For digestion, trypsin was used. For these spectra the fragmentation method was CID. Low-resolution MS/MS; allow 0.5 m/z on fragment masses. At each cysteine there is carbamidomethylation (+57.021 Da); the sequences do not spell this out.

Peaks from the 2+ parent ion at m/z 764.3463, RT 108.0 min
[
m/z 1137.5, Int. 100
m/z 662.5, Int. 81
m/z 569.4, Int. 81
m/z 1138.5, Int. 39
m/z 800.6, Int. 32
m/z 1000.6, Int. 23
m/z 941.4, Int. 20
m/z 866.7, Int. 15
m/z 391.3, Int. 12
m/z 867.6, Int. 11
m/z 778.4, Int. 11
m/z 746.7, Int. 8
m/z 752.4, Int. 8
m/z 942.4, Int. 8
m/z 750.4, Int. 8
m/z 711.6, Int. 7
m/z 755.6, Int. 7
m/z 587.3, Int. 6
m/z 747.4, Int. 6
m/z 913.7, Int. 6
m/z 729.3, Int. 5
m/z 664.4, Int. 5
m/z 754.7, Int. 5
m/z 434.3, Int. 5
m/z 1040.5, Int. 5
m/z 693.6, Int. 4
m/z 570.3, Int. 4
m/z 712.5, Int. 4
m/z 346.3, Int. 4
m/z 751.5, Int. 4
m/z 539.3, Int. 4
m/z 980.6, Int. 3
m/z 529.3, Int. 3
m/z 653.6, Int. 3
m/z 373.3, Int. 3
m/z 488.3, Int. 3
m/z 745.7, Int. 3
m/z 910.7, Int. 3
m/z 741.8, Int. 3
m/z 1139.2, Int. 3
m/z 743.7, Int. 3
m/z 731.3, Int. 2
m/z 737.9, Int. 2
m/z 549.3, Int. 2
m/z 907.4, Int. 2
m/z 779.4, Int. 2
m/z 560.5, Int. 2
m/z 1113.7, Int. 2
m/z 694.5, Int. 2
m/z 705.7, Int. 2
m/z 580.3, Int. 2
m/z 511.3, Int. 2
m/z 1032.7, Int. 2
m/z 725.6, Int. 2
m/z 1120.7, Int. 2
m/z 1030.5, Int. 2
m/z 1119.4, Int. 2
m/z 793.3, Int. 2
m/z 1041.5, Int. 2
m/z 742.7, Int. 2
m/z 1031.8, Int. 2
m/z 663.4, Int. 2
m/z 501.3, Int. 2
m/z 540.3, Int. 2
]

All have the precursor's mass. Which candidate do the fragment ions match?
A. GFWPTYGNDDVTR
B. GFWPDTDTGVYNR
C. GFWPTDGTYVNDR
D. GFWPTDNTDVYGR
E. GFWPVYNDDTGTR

E
Ion types: b and y; matched: 7 for A, 6 for B, 6 for C, 6 for D and 13 for E.

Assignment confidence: 0.99
Labelled peaks: 391.3: b3 | 434.3: y4 | 488.3: b4 | 549.3: y5 | 569.4: y10++ or b5-H2O | 587.3: b5 | 662.5: y11++ | 664.4: y6 | 750.4: b6 | 751.5: b6 iso1 | 778.4: y7 | 779.4: y7 iso1 | 941.4: y8 | 942.4: y8 iso1 | 1040.5: y9 | 1041.5: y9 iso1 | 1120.7: y10-NH3 | 1137.5: y10 | 1138.5: y10 iso1